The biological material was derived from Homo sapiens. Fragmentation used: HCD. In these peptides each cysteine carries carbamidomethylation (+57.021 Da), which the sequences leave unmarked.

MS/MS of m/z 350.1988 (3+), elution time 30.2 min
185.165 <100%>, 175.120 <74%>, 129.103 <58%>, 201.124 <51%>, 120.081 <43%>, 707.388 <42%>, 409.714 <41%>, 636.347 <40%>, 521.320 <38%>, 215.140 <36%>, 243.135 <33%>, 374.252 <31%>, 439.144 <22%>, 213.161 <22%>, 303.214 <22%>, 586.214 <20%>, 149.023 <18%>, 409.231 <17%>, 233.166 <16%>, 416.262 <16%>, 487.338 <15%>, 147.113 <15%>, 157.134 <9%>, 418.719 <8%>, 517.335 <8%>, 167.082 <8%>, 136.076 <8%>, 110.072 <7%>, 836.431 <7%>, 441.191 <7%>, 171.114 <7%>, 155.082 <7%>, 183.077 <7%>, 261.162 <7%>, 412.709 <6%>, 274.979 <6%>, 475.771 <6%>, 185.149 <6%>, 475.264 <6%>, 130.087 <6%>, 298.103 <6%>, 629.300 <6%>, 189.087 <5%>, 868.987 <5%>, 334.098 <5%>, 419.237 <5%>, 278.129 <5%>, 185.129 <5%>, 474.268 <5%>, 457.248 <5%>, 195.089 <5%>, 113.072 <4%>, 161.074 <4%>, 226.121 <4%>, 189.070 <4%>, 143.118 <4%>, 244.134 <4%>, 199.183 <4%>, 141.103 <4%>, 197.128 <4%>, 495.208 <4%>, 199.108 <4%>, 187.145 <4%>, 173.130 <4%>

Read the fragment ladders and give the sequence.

Precursor: m/z 350.1988; charge: 3+; neutral mass: 1047.575 Da.

From a start of water plus a proton (19.018), the y ions read from the C-terminal end:
y1 175.120: +156.102 = R
y2 303.214: +128.094 = K
y3 374.252: +71.038 = A
y4 521.320: +147.068 = F
y5 636.347: +115.027 = D
y6 707.388: +71.041 = A
y7 836.431: +129.043 = E
MH+ minus the last y ion: 212.15 = a gap, perhaps L/I + V

That gives [212.15 Da]EADFAKR; these steps do not settle the rest.

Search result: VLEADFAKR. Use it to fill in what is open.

VL accounts for the 212.15 gap (calc. 212.152).
Whole peptide: calculated 1047.571 Da, measured 1047.575.

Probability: 0.99
Fragment annotation: 120.081 imm. F; 175.120 y1; 185.165 a2; 213.161 b2; 215.140 internal LE-CO; 243.135 internal LE; 261.162 y4 2+; 303.214 y2; 374.252 y3; 409.714 y7-H2O 2+; 418.719 y7 2+; 475.264 y8 2+; 521.320 y4; 636.347 y5; 707.388 y6; 836.431 y7